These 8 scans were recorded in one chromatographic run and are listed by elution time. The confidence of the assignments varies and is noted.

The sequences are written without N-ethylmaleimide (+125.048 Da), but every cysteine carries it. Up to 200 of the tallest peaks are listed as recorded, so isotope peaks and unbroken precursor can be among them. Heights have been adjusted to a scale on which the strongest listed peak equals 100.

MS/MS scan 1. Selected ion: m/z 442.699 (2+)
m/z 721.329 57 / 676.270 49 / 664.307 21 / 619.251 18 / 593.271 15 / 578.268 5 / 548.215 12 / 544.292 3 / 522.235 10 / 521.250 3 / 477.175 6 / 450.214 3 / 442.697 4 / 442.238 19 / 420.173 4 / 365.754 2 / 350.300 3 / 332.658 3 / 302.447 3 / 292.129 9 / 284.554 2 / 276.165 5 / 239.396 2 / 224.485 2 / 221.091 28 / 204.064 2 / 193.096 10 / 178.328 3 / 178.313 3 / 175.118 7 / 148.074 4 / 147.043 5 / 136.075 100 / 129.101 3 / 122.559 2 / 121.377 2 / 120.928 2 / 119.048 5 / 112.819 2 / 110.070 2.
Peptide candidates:
- YQAEM(ox)AR - 55%
Marked peaks: 175.118 is y1+, 522.235 is y4+, 593.271 is y5+, 721.329 is y6+, 292.129 is b2+, 442.697 is precursor++, 136.075 is immonium Y

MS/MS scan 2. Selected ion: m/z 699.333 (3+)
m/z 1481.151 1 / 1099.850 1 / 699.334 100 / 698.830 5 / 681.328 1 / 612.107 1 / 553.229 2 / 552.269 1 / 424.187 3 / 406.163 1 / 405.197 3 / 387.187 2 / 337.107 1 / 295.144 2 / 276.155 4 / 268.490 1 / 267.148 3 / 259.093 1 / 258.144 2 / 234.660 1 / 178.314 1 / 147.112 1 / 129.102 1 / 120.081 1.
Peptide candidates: unidentified

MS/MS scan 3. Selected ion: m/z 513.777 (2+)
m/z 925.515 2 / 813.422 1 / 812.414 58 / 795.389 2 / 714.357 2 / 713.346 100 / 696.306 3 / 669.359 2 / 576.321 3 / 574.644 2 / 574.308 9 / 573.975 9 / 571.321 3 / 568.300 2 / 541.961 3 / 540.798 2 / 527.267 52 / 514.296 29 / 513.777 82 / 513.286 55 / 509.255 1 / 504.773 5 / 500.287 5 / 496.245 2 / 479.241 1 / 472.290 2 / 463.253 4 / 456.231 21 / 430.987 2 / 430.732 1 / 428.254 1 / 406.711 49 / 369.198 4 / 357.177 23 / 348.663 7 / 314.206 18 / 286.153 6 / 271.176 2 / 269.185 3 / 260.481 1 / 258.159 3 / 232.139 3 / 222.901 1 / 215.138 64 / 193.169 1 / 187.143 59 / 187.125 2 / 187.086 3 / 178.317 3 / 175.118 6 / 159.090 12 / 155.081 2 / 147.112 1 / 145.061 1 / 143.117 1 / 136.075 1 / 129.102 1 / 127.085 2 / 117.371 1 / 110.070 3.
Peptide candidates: unidentified

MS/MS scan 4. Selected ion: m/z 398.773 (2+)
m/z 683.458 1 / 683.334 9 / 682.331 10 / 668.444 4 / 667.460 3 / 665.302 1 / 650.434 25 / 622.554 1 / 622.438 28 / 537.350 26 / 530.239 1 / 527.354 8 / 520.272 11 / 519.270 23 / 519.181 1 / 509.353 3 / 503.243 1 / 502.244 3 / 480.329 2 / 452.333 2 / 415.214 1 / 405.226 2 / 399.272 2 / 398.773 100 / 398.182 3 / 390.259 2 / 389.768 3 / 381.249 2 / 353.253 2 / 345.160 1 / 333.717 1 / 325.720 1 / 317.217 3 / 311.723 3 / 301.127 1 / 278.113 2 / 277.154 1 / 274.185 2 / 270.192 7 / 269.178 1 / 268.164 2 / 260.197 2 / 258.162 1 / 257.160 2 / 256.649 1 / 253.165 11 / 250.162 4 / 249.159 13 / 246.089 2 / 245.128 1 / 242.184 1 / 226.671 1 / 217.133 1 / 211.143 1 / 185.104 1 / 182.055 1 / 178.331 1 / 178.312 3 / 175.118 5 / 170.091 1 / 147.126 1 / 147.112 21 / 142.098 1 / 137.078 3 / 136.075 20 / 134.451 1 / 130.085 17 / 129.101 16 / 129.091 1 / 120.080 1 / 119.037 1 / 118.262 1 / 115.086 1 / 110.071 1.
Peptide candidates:
- LRPLGLK - 50%
Marked peaks: 147.112 is y1+, 260.197 is y2+, 317.217 is y3+, 527.354 is y5+, 683.458 is y6+, 270.192 is b2+, 480.329 is b4+, 537.350 is b5+, 269.178 is b5++, 650.434 is b6+, 325.720 is b6++, 129.101 is y1-H2O+, 130.085 is y1-NH3+, 242.184 is y2-H2O+, 333.717 is y6-NH3++, 253.165 is b2-NH3+, 452.333 is a4+, 509.353 is a5+, 622.438 is a6+, 389.768 is precursor-H2O++, 390.259 is precursor-NH3++, 398.773 is precursor++, 211.143 is PL internal, 268.164 is PLG internal, 381.249 is PLGL internal, 399.272 is precursor++ isotope

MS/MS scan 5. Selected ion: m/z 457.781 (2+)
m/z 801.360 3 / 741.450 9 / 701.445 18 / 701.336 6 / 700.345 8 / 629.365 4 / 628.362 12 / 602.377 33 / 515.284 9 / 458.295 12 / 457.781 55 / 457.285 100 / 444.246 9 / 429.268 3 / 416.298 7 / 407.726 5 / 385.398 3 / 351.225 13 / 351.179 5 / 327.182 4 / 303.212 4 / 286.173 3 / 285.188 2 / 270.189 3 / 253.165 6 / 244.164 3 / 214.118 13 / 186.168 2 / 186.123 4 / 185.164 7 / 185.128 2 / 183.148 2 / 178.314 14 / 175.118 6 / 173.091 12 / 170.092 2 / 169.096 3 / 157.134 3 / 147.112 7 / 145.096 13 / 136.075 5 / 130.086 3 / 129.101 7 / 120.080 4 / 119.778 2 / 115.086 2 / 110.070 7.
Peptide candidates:
- GGVVWLRK - 95%
Marked peaks: 147.112 is y1+, 303.212 is y2+, 416.298 is y3+, 602.377 is y4+, 701.445 is y5+, 351.225 is y5++, 429.268 is y7++, 214.118 is b3+, 129.101 is y1-H2O+, 130.086 is y1-NH3+, 186.123 is a3+, 457.781 is precursor++

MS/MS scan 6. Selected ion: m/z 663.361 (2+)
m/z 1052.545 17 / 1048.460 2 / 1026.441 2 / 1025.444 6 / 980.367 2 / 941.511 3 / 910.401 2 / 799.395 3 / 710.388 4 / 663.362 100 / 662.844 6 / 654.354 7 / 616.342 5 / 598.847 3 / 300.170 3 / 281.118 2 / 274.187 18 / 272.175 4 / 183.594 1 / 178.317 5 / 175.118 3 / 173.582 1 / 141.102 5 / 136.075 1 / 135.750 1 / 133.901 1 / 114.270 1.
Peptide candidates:
- EVRPLDGAVDVR - 90%
Marked peaks: 175.118 is y1+, 274.187 is y2+, 616.342 is y6+, 941.511 is y9+, 598.847 is y11++, 710.388 is b6+, 1052.545 is b10+, 654.354 is precursor-H2O++, 663.362 is precursor++

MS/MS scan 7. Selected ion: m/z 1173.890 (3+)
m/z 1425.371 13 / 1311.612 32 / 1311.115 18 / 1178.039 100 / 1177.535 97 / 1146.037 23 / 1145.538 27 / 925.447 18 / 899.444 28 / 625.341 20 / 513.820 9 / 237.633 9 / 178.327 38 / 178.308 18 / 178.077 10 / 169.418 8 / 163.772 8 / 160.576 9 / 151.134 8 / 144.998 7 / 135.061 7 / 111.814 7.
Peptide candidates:
- AQQMQAAGIPGIPPYM(ox)PGAPMYYGPAGYPQPGAR - 55%
- AQQMQAAGIPGIPPYMPGAPM(ox)YYGPAGYPQPGAR - 5%
The doubt is over which residue is modified.
Marked peaks under the best match: 625.341 is y6+, 925.447 is y18++, 1177.535 is y22++, 1311.115 is y25++, 899.444 is b9+, 1145.538 is y22-CH4SO++, 1146.037 is y22-CH4SO++ isotope, 1178.039 is y22++ isotope, 1311.612 is y25++ isotope

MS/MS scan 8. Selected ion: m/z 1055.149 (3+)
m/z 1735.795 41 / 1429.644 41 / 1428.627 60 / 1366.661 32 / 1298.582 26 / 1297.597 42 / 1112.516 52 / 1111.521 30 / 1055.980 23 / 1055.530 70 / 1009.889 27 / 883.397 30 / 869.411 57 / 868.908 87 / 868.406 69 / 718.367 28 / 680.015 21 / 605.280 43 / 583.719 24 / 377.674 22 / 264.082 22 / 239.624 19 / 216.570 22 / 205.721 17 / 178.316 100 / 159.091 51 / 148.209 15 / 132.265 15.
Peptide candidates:
- AGHEGFVNAVEWMPGTDGAEGGYLLTGGQDK - 60%
Marked peaks: 605.280 is y6+, 718.367 is y7+, 1735.795 is y18+, 868.406 is y18++, 883.397 is b9+, 1111.521 is b11+, 1297.597 is b12+, 1428.627 is b13+, 159.091 is immonium W, 868.908 is y18++ isotope, 869.411 is y18++ 2nd isotope

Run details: Species listed for the study: Yarrowia lipolytica and Rhodotorula toruloides. enzyme=trypsin. Fragmentation type: HCD.